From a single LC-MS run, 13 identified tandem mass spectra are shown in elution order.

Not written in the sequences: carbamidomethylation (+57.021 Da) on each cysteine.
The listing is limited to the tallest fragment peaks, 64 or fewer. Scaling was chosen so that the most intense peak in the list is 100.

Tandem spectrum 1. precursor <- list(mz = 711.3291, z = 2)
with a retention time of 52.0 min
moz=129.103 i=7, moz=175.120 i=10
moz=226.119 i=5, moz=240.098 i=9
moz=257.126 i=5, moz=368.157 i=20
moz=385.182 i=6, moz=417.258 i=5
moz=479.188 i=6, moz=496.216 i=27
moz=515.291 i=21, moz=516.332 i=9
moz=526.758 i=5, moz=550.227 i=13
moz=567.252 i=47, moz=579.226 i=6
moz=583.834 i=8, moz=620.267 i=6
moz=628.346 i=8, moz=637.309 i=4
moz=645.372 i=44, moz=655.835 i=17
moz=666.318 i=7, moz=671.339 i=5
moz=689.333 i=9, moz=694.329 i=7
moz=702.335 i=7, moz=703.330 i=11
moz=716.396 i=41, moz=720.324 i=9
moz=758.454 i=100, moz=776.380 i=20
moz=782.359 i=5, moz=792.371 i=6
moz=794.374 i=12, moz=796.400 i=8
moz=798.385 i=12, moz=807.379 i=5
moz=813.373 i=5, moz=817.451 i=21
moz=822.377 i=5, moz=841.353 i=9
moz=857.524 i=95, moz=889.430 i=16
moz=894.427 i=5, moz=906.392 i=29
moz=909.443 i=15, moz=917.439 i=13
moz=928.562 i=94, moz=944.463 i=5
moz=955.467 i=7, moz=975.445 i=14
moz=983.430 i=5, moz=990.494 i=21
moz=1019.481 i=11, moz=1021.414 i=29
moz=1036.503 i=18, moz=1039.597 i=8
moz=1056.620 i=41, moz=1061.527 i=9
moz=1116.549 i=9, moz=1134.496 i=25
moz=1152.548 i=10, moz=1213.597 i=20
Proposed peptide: TSVLDGEADETER (90%)
Explained peaks: 1021.414 is y9, 906.392 is y8, 1134.496 is y10, 175.120 is y1, 720.324 is y6, 702.335 is b7

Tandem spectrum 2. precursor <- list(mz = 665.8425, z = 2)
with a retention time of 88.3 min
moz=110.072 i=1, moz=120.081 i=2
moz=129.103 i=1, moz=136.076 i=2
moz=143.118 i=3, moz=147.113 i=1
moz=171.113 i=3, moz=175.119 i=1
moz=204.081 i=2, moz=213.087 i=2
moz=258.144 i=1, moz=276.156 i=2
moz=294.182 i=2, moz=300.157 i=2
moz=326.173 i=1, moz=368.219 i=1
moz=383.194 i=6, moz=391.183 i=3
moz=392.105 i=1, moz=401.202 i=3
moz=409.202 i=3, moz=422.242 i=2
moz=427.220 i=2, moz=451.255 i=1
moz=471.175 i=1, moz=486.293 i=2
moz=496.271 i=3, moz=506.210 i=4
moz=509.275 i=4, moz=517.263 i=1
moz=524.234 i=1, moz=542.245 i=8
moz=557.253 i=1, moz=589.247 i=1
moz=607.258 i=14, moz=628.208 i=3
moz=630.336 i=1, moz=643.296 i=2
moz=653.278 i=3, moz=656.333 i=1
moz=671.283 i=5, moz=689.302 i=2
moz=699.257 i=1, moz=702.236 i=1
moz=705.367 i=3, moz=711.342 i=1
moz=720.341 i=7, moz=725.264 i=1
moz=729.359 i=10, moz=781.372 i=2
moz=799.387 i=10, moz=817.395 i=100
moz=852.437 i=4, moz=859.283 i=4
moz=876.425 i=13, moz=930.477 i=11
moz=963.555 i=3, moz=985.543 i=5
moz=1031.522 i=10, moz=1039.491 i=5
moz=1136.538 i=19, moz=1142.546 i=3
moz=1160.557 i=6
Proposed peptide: GLETLPLTDDEK (99%)
Explained peaks: 817.395 is y7, 607.258 is y5, 930.477 is y8, 1031.522 is y9, 799.387 is y7-H2O, 542.245 is int. PLTDD, 720.341 is y6, 383.194 is b4-H2O, 506.210 is y4, 143.118 is a2, 401.202 is b4, 391.183 is y3, 409.202 is y7^2, 171.113 is b2, 427.220 is int. PLTD, 276.156 is y2, 300.157 is b3, 258.144 is y2-H2O, 589.247 is y5-H2O, 129.103 is y1-H2O, 147.113 is y1

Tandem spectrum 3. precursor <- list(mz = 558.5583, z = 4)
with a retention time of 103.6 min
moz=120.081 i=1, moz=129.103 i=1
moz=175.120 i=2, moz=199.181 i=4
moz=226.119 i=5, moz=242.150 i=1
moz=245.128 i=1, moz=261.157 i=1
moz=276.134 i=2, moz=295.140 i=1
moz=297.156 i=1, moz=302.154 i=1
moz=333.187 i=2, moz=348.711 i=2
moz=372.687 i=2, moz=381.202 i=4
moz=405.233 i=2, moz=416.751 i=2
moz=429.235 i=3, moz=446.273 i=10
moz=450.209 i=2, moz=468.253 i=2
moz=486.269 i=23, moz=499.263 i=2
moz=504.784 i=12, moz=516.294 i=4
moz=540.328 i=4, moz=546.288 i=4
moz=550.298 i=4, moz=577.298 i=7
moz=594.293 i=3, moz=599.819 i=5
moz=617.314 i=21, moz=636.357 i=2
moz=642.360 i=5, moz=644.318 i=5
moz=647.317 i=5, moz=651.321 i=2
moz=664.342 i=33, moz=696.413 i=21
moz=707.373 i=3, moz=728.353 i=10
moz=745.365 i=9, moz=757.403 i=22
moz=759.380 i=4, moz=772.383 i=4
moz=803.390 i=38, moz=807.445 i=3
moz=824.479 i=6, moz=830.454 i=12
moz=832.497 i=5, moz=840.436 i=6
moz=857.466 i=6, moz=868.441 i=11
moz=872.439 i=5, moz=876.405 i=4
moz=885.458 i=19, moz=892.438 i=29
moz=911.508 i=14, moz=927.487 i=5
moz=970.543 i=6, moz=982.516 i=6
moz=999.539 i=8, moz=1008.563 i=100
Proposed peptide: LQDQRPFLPQPSQHLLASR (99%)
Explained peaks: 1008.563 is y9, 486.269 is int. FLPQ, 696.413 is y6, 885.458 is b7, 911.508 is y8, 504.784 is y9^2, 446.273 is y4, 824.479 is y7, 857.466 is a7, 807.445 is y7-NH3, 450.209 is int. PSQH, 333.187 is y3, 175.120 is y1, 348.711 is y6^2, 242.150 is b2, 245.128 is y2-NH3, 120.081 is immonium F

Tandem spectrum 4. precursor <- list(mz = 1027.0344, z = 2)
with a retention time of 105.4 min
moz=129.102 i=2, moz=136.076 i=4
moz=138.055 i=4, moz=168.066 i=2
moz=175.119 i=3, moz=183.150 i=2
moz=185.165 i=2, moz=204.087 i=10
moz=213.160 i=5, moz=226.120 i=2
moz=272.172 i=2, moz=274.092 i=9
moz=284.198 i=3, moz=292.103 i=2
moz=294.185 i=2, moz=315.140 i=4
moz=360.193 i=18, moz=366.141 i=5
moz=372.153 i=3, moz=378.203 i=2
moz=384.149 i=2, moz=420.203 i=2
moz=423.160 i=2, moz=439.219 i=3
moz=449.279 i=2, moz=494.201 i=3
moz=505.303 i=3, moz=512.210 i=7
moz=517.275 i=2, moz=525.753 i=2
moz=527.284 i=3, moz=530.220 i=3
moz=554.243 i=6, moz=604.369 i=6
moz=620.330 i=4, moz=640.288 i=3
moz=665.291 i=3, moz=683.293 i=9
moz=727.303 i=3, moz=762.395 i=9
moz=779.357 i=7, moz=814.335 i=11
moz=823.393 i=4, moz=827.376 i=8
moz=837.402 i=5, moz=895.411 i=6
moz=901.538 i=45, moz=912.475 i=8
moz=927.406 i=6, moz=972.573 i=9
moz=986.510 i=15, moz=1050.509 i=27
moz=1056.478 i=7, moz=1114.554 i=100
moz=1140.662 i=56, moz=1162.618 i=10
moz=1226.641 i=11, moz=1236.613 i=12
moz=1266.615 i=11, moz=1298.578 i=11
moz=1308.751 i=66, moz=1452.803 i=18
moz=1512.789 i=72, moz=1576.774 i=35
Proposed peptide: AGADGSAAGSPAPAAPSIVGTLSK (90%)
Explained peaks: 1308.751 is y14, 1140.662 is y12, 901.538 is y9, 1452.803 is y16, 972.573 is y10, 512.210 is b7-H2O, 604.369 is y6, 530.220 is b7, 727.303 is b10-H2O, 505.303 is y5, 372.153 is b5, 129.102 is y1-H2O

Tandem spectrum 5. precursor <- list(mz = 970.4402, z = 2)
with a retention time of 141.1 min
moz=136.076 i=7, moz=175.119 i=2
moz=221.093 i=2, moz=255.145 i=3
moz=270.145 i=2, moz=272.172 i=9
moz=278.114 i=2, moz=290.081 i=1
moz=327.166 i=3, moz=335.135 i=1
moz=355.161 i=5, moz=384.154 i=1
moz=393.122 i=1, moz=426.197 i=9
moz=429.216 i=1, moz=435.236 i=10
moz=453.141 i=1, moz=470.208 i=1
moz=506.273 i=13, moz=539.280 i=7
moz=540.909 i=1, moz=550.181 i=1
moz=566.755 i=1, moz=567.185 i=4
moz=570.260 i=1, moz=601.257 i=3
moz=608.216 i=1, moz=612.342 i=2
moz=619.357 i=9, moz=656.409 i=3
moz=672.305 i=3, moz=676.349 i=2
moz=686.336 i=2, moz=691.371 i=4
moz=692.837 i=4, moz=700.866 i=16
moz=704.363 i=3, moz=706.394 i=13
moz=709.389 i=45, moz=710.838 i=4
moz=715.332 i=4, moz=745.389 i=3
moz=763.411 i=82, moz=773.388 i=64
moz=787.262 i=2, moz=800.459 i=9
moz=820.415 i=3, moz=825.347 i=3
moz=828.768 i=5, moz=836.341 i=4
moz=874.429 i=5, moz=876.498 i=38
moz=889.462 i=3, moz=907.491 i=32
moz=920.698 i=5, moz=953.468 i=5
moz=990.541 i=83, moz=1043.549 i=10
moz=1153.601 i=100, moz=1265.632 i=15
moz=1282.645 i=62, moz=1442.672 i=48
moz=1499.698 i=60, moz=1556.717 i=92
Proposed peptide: YGYGGCEYNLGSLAYPR (99%)
Explained peaks: 1153.601 is y10, 1556.717 is y14, 990.541 is y9, 763.411 is y7, 1282.645 is y11, 1499.698 is y13, 1442.672 is y12, 876.498 is y8, 706.394 is y6, 506.273 is y4, 435.236 is y3, 272.172 is y2, 619.357 is y5, 136.076 is immonium Y, 567.185 is int. CEYN, 255.145 is y2-NH3, 175.119 is y1, 221.093 is b2, 278.114 is int. YN, 384.154 is b3, 335.135 is int. GYGG, 290.081 is int. CE

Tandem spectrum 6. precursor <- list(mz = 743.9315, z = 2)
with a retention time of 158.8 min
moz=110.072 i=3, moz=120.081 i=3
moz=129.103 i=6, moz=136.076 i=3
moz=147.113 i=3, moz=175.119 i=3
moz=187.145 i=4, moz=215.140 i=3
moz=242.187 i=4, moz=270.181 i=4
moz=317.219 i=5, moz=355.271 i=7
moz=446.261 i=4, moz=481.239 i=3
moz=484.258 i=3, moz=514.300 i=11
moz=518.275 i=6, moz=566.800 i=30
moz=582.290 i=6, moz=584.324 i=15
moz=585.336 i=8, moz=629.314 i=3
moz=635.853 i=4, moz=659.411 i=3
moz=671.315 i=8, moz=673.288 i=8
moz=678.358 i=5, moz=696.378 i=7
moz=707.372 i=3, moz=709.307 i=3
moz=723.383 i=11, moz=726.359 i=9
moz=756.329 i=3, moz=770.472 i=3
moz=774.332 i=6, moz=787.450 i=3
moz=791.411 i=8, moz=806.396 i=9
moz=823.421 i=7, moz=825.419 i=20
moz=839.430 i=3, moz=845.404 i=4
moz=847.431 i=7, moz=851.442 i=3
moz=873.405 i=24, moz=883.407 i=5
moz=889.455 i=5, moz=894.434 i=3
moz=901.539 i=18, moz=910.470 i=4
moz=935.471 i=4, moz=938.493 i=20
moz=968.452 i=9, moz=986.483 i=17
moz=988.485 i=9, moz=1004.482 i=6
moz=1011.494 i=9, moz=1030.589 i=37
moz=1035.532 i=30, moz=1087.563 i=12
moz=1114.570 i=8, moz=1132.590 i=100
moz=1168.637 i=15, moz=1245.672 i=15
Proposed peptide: LKLPPFSEDTVLK (99%)
Explained peaks: 1132.590 is y10, 566.800 is y10^2, 1035.532 is y9, 938.493 is y8, 1245.672 is y11, 1114.570 is y10-H2O, 791.411 is y7, 673.288 is int. PPFSED, 355.271 is b3, 518.275 is y9^2, 129.103 is y1-H2O, 242.187 is b2, 147.113 is y1, 120.081 is immonium F

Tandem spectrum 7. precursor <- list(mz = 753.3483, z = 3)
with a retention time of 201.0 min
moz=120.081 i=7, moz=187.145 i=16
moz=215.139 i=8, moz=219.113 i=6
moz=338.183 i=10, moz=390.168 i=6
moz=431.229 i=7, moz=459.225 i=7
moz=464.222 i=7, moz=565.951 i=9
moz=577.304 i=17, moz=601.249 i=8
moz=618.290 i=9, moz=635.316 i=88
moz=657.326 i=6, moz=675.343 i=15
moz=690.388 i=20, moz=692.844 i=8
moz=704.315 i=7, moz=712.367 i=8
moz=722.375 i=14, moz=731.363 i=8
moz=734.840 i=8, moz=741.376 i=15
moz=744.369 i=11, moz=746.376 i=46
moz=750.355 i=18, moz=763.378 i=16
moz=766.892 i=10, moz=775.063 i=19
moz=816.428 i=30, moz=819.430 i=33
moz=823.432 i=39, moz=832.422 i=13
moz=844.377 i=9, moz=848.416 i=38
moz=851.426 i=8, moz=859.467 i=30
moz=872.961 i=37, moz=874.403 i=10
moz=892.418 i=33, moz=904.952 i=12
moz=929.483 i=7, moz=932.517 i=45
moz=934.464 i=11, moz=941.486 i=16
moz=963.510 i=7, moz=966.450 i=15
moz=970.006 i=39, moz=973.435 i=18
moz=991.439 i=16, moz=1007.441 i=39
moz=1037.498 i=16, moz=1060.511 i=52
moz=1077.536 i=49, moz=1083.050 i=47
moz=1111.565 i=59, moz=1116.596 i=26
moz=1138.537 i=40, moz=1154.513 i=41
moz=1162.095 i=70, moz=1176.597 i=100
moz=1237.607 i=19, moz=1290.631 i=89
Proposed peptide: LVSM(+15.99)PCWTLFDEQPAEYR (90%)
Explained peaks: 635.316 is y5, 1154.513 is y9, 1007.441 is y8, 892.418 is y7, 973.435 is b8-H2O, 991.439 is b8, 763.378 is y6, 874.403 is y7-H2O, 338.183 is y2, 618.290 is y5-NH3, 704.315 is b6, 120.081 is immonium F
Apparently also in the isolation window: TLNDELEIIEGMK (2+, m/z 752.88): 215.139 is b2, 577.304 is y5, 690.388 is y6, 819.430 is y7, 932.517 is y8, 1290.631 is y11

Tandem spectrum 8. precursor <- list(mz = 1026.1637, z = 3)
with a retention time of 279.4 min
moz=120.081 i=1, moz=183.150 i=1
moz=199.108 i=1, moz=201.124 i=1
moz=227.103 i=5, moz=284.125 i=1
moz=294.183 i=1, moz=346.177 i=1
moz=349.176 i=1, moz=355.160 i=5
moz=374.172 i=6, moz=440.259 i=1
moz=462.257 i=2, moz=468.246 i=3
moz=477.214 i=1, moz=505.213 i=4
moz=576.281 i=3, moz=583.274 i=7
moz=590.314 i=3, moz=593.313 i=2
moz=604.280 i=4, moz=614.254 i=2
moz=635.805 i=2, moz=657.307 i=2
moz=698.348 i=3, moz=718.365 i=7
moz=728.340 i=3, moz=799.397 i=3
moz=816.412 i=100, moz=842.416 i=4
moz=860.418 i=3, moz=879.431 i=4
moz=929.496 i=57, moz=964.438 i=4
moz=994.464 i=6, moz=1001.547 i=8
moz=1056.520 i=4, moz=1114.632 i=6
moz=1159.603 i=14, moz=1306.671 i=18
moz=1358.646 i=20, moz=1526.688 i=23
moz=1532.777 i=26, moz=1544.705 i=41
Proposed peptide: GEPITIMHDFTSGSAPEFMVLPEQIDSK (90%)
Explained peaks: 816.412 is y7, 929.496 is y8, 1544.705 is b15, 1532.777 is y13, 1526.688 is b15-H2O, 1306.671 is y11, 1159.603 is y10, 583.274 is int. PEQID, 718.365 is y12^2, 374.172 is int. PEF, 994.464 is b9, 355.160 is int. PEQ, 227.103 is int. EP, 879.431 is b8, 505.213 is int. PEFM, 604.280 is int. PEFMV, 728.340 is b14-H2O^2, 468.246 is int. LPEQ, 799.397 is y7-NH3, 590.314 is y5, 462.257 is y4, 199.108 is int. EP-CO, 349.176 is y3, 284.125 is b3, 346.177 is int. TIM, 120.081 is immonium F

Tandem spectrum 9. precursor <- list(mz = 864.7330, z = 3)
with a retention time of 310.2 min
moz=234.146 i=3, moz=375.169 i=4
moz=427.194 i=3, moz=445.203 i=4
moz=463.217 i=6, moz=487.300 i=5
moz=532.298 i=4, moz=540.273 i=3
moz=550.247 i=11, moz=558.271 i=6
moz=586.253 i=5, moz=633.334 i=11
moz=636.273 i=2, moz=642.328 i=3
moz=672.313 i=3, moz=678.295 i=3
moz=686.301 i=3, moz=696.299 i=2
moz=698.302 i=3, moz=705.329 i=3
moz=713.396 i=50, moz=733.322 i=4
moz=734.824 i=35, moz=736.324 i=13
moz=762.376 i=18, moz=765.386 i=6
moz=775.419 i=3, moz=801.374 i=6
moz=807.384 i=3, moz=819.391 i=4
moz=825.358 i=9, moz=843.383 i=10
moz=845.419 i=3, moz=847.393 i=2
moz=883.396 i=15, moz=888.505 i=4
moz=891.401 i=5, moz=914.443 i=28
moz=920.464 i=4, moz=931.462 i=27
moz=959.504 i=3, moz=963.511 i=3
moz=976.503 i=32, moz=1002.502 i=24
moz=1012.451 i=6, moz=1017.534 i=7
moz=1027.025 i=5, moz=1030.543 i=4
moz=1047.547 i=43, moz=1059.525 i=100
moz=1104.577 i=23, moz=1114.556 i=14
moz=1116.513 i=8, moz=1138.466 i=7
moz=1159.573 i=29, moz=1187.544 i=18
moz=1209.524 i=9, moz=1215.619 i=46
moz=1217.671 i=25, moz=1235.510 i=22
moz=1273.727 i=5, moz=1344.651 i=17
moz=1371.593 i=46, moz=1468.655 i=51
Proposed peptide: ATYQTMFPIAPPDFEFWSGGDSK (90%)
Explained peaks: 1468.655 is y13, 1371.593 is y12, 734.824 is y13^2, 883.396 is y8, 736.324 is y7, 550.247 is y6, 843.383 is b7, 825.358 is b7-H2O, 1012.451 is y9, 463.217 is y5, 586.253 is int. PPDFE, 733.322 is int. PPDFEF, 445.203 is y5-H2O, 234.146 is y2, 686.301 is y12^2, 678.295 is b6-H2O, 636.273 is int. PDFEF, 696.299 is b6

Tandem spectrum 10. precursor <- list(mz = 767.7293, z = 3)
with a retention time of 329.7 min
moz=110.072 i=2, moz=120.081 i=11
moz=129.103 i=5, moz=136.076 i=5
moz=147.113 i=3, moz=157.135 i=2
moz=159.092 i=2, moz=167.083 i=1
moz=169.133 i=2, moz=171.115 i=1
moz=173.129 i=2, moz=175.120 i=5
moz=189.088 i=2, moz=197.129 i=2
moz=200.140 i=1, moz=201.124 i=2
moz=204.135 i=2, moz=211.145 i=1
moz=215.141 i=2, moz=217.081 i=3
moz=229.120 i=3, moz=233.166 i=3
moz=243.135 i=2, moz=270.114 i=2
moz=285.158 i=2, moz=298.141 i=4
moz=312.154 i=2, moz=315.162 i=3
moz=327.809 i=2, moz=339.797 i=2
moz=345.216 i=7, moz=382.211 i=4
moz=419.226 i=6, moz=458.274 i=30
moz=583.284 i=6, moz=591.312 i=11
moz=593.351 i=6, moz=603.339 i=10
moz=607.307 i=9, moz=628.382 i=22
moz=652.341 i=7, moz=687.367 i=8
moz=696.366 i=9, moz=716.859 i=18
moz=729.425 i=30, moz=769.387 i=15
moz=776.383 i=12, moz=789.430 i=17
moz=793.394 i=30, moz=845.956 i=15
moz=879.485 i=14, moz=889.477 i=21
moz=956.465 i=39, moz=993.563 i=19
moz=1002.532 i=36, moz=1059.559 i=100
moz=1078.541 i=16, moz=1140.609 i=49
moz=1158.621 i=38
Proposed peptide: DTVTAEDIAQVVGSWTGIPVSR (90%)
Explained peaks: 1059.559 is y10, 1140.609 is y11-H2O, 1158.621 is y11, 1002.532 is y9, 458.274 is y4, 729.425 is y7, 628.382 is y6, 175.120 is y1, 298.141 is b3-H2O, 229.120 is int. DI, 217.081 is b2, 197.129 is int. PV, 189.088 is a2, 201.124 is int. TV, 173.129 is int. TV-CO, 159.092 is immonium W, 169.133 is int. PV-CO, 211.145 is int. IP, 171.115 is int. GI

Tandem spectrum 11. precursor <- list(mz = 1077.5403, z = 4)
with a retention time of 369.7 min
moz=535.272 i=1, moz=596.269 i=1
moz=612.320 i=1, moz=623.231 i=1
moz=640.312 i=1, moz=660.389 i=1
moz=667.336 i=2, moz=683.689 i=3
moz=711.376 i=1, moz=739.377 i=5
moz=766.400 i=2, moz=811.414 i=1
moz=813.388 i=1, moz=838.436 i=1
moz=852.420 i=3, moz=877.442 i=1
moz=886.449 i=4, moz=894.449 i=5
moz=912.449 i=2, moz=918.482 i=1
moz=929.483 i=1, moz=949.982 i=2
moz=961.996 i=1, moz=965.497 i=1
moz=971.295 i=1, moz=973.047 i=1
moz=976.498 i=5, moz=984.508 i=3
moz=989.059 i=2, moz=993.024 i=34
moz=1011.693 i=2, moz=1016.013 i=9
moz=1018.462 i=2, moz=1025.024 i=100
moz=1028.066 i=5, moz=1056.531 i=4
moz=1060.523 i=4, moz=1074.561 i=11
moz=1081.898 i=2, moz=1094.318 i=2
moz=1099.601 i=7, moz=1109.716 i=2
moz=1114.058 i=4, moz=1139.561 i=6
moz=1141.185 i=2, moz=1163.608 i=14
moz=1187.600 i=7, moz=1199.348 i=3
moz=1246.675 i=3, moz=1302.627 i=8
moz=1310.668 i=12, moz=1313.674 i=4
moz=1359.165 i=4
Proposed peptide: GSTPEAAAQVVQWVSFADSDIVPPASTWVFPTLGIM(+15.99)HHNK (90%)
Explained peaks: 1025.024 is y18^2, 993.024 is y18-CH4SO^2, 1163.608 is y10, 1310.668 is y11, 1074.561 is y19^2, 1016.013 is y18-H2O^2, 1099.601 is y10-CH4SO, 1139.561 is b12, 894.449 is b10-H2O, 976.498 is y17^2, 683.689 is y18^3, 852.420 is y7, 1246.675 is y11-CH4SO, 912.449 is b10, 813.388 is b9, 965.497 is y8, 640.312 is int. PPASTW, 596.269 is b7-H2O, 535.272 is y4

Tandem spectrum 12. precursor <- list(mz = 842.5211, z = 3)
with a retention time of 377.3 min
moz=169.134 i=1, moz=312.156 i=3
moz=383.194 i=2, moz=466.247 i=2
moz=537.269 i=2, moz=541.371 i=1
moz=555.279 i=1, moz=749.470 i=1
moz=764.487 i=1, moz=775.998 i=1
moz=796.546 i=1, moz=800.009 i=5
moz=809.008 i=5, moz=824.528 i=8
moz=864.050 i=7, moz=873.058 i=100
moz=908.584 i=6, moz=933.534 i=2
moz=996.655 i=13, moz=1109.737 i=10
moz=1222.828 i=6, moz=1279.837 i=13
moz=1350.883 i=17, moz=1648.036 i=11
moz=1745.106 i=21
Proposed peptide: IIPVDATAPPTVAGLLSIVRPLIAK (90%)
Explained peaks: 873.058 is y17^2, 1745.106 is y17, 1350.883 is y13, 1279.837 is y12, 996.655 is y9, 1648.036 is y16, 1109.737 is y10, 824.528 is y16^2, 864.050 is y17-H2O^2, 1222.828 is y11, 908.584 is y18^2, 312.156 is int. PVD, 383.194 is int. PVDA, 541.371 is y5, 775.998 is y15^2, 555.279 is int. PVDATA, 796.546 is y7

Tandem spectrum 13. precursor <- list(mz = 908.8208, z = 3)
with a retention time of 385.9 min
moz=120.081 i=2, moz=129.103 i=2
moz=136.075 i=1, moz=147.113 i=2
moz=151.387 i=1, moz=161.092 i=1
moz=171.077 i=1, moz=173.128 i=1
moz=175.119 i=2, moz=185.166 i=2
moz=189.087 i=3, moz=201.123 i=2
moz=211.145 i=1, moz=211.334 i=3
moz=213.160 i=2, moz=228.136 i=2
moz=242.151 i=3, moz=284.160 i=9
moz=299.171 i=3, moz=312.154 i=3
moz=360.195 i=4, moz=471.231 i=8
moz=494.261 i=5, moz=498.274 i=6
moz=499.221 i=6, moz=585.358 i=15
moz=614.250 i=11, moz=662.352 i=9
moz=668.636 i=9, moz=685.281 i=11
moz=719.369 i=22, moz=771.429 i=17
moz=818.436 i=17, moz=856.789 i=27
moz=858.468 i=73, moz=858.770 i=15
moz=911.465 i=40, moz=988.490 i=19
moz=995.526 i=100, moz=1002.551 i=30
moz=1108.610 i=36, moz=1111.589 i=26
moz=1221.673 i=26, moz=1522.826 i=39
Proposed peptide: TSLANLQVDFLDSVLLHSPLGSLER (90%)
Explained peaks: 995.526 is y9, 858.468 is y8, 1522.826 is y14, 1108.610 is y10, 771.429 is y7, 284.160 is b3-H2O, 498.274 is y9^2, 242.151 is int. LQ, 299.171 is int. LAN, 189.087 is b2, 120.081 is immonium F, 175.119 is y1, 228.136 is int. NL, 213.160 is int. VL, 201.123 is int. SL, 185.166 is int. VL-CO, 211.145 is int. PL, 173.128 is int. SL-CO, 171.077 is b2-H2O, 161.092 is a2

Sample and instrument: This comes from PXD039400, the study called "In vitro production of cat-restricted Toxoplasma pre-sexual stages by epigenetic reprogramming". Species listed for the study: Homo sapiens and Toxoplasma gondii RH. The peptides result from digestion with trypsin. Spectra from Q Exactive HF.